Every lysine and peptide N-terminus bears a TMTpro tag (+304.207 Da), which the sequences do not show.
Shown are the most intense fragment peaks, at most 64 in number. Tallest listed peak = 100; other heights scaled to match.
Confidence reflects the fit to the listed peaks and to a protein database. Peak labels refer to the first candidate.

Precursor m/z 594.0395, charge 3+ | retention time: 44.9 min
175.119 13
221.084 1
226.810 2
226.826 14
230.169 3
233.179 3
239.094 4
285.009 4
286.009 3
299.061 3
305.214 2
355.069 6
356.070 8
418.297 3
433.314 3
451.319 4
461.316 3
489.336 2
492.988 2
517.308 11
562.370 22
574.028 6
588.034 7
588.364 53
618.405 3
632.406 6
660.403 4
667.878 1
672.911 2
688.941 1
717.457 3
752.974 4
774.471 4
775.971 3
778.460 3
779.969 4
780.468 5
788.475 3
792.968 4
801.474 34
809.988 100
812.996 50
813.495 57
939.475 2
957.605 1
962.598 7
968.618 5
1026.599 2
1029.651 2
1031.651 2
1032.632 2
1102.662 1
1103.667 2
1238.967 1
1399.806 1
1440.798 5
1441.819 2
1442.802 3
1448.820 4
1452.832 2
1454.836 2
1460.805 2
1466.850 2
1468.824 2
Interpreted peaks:
y1: 175.12
y5: 517.31
y9^2+: 660.40
b1: 461.32
b5^2+: 632.41
b6^2+: 688.94
b7^2+: 717.46
b8^2+: 752.97
a1: 433.31
prec-H2O^3+: 588.03
prec-NH3^3+: 588.36
cleaved tag: 305.21
Ranking:
- RKLQELGATR [0.98]
Mods: only the fixed ones
Intensity explained: 21%
Backbone bonds with an ion: 6 of 9

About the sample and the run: Cleavage enzyme: trypsin. Tandem mass spectra were obtained on Orbitrap Fusion Lumos.